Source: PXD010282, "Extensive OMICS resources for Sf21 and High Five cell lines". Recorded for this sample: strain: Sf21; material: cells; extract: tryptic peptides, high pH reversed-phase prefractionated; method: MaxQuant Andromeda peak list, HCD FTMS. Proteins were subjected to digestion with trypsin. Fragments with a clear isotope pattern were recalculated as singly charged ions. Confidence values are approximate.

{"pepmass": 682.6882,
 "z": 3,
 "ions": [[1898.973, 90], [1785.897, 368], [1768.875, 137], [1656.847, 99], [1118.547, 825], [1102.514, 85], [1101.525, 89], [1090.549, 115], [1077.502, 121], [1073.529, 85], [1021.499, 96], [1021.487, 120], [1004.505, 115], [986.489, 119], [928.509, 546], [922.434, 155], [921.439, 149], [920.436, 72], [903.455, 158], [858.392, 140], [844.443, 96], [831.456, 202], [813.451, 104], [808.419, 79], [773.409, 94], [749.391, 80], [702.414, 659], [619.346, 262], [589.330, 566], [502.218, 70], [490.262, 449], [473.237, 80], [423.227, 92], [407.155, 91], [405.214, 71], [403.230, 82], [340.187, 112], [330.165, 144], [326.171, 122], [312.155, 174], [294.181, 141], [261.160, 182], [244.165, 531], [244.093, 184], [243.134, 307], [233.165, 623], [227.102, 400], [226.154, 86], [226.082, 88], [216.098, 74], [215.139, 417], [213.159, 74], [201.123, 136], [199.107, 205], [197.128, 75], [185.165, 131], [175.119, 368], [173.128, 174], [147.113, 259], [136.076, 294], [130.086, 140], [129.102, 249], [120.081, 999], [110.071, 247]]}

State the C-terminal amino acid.
R, that is, arginine.

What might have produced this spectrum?
FLEERVETNPELVSVER
Reliability: 0.99

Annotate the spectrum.
175.119 is y(1); 403.230 is y(3); 490.262 is y(4); 589.330 is y(5); 702.414 is y(6); 831.456 is y(7); 928.509 is y(8); 1656.847 is y(14); 1785.897 is y(15); 1898.973 is y(16); 261.160 is b(2); 903.455 is b(7); 1004.505 is b(8); 1118.547 is b(9); 473.237 is y(4)-NH3; 813.451 is y(7)-H2O; 1768.875 is y(15)-NH3; 986.489 is b(8)-H2O; 1101.525 is b(9)-NH3; 233.165 is a(2); 1090.549 is a(9); 185.165 is internal-LV-CO; 199.107 is internal-PE-CO; 213.159 is internal-LV; 215.139 is internal-LE-CO; 216.098 is internal-TN; 227.102 is internal-PE; 243.134 is internal-LE; 312.155 is internal-VET-H2O; 330.165 is internal-VET; 340.187 is internal-PEL; 120.081 is immonium F

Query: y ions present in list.
y1, y3, y4, y5, y6, y7, y8, y14, y15 and y16.